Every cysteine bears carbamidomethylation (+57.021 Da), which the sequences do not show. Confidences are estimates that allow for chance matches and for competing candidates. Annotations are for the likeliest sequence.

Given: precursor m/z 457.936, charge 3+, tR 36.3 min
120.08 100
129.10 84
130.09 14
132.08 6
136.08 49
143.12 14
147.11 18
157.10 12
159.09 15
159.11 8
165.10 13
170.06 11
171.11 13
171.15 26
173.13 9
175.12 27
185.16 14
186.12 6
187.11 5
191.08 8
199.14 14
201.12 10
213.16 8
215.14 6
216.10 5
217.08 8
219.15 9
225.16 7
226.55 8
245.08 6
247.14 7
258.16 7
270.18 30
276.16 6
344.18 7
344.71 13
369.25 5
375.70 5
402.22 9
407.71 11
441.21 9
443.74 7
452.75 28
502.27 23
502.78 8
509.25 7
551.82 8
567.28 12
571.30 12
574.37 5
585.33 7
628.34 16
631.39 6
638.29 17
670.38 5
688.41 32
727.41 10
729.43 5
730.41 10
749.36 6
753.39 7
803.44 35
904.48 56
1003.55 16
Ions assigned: y1 +R (175.12) | y5 (574.37) | y6 +G (631.39) | y7 +G (688.41) | y7 2+ (344.71) | y8 +N[Deamidated] (803.44) | y8 2+ (402.22) | y9 +T (904.48) | y9 2+ (452.75) | y10 +V (1003.55) | y11 2+ +V (551.82) | b2 +VG (157.10) | b3 +I (270.18) | b4 +V (369.25) | y9-H2O 2+ (443.74) | a2 (129.10) | int. GI-CO (143.12) | int. GI (171.11) | int. VV-CO (171.15) | int. VT-CO (173.13) | int. IV-CO (185.16) | int. VV (199.14) | int. VT (201.12) | int. IV (213.16) | int. TI (215.14) | int. GGT (216.10) | int. TN[Deamidated] (217.08)
Hits:
- VGIVVTN[Deamidated]GGGTIKR (0.99)
Modified residues: deamidation on N7
Calculated mass: 1370.7882 Da
Share of listed intensity explained: 51%
Bonds covered: 9 of 13
From protein: NADPH-dependent FMN reductase (Ferpe_0622, H9UB58)
Protein's organism: Fervidobacterium pennivorans
Observed mass: 1370.786 Da
Order not fixed by the main ion series: V1-G2, G10-K13

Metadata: Organism of origin: Fervidobacterium pennivorans DSM 9078. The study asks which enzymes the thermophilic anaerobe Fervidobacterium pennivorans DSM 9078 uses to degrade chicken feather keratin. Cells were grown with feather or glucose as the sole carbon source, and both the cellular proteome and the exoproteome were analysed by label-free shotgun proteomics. Conditions of this sample: strain: DSM 9078; genome: CP003260. Digested with trypsin. Instrument for these spectra: Orbitrap Exploris 480.